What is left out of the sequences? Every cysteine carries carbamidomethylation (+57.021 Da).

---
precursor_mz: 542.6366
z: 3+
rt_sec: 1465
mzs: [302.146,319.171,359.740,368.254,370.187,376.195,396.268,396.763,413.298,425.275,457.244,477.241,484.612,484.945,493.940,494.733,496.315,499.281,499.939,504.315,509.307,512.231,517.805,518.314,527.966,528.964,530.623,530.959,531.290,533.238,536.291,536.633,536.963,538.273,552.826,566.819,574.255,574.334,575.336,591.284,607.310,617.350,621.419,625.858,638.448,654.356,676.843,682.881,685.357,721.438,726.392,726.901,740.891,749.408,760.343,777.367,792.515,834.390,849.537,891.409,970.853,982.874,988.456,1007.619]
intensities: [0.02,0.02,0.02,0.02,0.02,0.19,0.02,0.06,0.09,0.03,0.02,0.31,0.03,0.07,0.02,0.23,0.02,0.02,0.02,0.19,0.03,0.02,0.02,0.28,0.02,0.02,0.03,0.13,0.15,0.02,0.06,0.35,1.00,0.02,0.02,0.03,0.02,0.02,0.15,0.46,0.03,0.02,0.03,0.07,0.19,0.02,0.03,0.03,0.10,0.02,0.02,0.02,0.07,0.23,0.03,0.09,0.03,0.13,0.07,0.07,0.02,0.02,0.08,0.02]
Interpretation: KKRPKPGGWNTGGSR
Posterior probability: 99%
Mods: none
Calculated mass: 1624.8910 Da
Precursor error: -1.9 ppm
Explained intensity: 82%
Organism: Homo sapiens
Measured neutral mass: 1624.888 Da
Residues the ladder does not order: P4-K5
Marked peaks:
  302.15 y3-NH3
  319.17 y3
  359.74 b6-NH3^2
  368.25 b6^2
  376.20 y4
  396.27 b3-NH3
  396.76 b7^2
  413.30 b3
  425.28 b8^2
  457.24 y13^3
  477.24 y5
  494.73 y10^2
  499.94 y14^3
  509.31 b9-H2O^2
  518.31 b9^2
  536.63 p-H2O^3
  536.96 p-NH3^3
  566.82 b10-NH3^2
  574.26 y6-NH3
  575.34 b10^2
  591.28 y6
  607.31 y12^2
  617.35 b11-NH3^2
  621.42 b5-NH3
  625.86 b11^2
  638.45 b5
  676.84 y13-NH3^2
  682.88 b13^2
  685.36 y13^2
  726.39 b14^2
  740.89 y14-NH3^2
  749.41 y14^2
  760.34 y7-NH3
  777.37 y7
  792.52 b7
  834.39 y8
  849.54 b8
  891.41 y9
  988.46 y10

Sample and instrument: The sample derives from Homo sapiens. Experimental condition: material: cerebrospinal fluid microvesicles. The data were collected using HCD fragmentation.